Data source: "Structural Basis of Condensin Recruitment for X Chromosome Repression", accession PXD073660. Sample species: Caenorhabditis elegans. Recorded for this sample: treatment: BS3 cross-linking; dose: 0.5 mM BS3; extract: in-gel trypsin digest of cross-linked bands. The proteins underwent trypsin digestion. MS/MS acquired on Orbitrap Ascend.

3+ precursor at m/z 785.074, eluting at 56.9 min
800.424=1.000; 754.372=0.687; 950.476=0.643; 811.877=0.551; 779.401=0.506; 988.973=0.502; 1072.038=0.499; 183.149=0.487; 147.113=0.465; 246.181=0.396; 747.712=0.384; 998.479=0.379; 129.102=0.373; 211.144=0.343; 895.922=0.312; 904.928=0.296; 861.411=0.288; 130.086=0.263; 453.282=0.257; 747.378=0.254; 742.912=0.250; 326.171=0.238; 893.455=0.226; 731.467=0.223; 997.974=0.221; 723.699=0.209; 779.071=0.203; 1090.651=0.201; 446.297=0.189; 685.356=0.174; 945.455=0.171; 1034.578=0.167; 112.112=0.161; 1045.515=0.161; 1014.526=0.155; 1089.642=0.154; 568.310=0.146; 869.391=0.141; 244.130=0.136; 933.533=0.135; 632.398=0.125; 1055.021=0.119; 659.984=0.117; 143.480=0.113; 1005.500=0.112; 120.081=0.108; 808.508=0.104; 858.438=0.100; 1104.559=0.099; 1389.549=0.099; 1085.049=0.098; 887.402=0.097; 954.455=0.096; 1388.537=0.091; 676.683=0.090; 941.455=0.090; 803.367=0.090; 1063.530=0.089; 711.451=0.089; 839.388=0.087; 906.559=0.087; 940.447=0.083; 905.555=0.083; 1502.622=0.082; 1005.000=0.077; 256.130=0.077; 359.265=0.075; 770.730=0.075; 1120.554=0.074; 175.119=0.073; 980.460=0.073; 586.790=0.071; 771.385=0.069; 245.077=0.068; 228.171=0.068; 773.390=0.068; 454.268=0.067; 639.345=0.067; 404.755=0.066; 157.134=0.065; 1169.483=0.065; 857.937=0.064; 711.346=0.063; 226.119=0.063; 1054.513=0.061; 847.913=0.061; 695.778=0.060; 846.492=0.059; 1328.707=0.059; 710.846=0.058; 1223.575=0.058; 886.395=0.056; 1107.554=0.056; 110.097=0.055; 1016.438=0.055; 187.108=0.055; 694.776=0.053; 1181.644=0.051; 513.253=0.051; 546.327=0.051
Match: (+26)-IADKNADDRFFTSDVSVSLVK (confidence 0.80)
Peak labels:
- y14 2+, 800.424
- b7, 754.372
- y17 2+, 950.476
- b14 2+, 811.877
- prec-NH3 3+, 779.401
- b18-H2O 2+, 988.973
- y19 2+, 1072.038
- a2, 183.149
- y1, 147.113
- y2, 246.181
- b18 2+ isotope, 998.479
- y1-H2O, 129.102
- b2, 211.144
- b16-H2O 2+, 895.922
- b16 2+, 904.928
- b15 2+, 861.411
- y1-NH3, 130.086
- y13 2+, 742.912
- b3, 326.171
- y16 2+, 893.455
- y7, 731.467
- b18 2+, 997.974
- prec-H2O 3+, 779.071
- y4, 446.297
- b17-H2O 2+, 945.455
- y10, 1034.578
- a1, 112.112
- b19-H2O 2+, 1045.515
- y18 2+, 1014.526
- b5, 568.310
- internal DK, 244.130
- y9, 933.533
- y6, 632.398
- b19 2+ isotope, 1055.021
- imm(F), 120.081
- y15 2+ isotope, 858.438
- b17 2+, 954.455
- y18 3+, 676.683
- b14-NH3 2+, 803.367
- y19-NH3 2+, 1063.530
- y3, 359.265
- b10 2+, 586.790
- y2-H2O, 228.171
- b4, 454.268
- b6, 639.345
- y15 2+, 857.937
- b12 2+ isotope, 711.346
- b19 2+, 1054.513
- y8, 846.492
- y12, 1328.707
- b12 2+, 710.846
- y20 2+, 1107.554
- internal VS, 187.108
- y11, 1181.644
- b9 2+, 513.253